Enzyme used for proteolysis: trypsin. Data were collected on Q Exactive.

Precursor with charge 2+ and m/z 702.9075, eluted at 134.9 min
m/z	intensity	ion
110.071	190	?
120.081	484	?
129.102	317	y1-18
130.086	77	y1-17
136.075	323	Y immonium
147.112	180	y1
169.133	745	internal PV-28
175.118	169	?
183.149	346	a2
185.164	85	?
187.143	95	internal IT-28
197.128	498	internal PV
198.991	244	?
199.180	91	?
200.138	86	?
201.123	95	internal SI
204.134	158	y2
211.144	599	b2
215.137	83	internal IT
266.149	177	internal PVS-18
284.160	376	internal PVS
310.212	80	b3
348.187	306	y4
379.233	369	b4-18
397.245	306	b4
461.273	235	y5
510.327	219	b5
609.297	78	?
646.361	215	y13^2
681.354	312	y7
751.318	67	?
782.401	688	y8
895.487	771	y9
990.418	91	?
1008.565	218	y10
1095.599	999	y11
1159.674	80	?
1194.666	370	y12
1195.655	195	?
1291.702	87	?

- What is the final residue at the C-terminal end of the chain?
  K, that is, lysine.

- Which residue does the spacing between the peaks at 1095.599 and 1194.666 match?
  The gap equals 99.067 and corresponds to valine (V), which has a residue mass of 99.068.

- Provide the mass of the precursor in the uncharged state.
  Multiplying (m/z − 1.00728) by 2 gives a neutral mass of 1403.800 Da.

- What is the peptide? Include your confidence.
  IPVSIITGYLGSGK
Match confidence: 99%

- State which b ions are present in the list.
  b2, b3, b4 and b5.